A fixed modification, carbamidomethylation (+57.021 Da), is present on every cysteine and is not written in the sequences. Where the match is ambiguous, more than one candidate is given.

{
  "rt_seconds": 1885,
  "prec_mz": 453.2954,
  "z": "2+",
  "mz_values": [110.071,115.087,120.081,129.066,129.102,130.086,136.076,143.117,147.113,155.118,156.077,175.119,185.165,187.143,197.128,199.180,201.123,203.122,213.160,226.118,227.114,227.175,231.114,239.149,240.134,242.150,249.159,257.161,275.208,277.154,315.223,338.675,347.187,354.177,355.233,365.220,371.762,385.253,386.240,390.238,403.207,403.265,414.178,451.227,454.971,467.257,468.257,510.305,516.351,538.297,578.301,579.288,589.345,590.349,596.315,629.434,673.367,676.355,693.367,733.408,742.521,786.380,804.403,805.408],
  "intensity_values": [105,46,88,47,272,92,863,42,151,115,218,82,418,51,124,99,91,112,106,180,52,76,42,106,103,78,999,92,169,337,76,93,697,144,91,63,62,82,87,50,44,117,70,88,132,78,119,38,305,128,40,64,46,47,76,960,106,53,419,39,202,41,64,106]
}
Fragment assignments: 129.102 y1-H2O, 130.086 y1-NH3, 136.076 imm. Y, 147.113 y1, 199.180 internal LL-CO, 227.175 internal LL, 242.150 internal IQ, 249.159 a2, 257.161 internal QK, 275.208 y2, 277.154 b2, 315.223 y5^2, 355.233 internal LIQ, 371.762 y6^2, 385.253 y3-H2O, 386.240 y3-NH3, 390.238 b3, 403.265 y3, 516.351 y4, 629.434 y5, 742.521 y6
Peptide candidates:
1) YLLIQKK (high)
Mods: none
Elemental formula: C44H76N10O10
Monoisotopic mass: 904.5746 Da
Error: +1.8 ppm
Explained intensity: 52%
Bond coverage: 6 of 6
Protein match: Solute carrier family 2, facilitated glucose transporter member 5 (SLC2A5, P22732)
Organism: Homo sapiens
Order not fixed by the main ion series: none

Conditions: Organism of origin: Homo sapiens. Proteins were proteolysed with trypsin. The spectra were recorded with HCD fragmentation.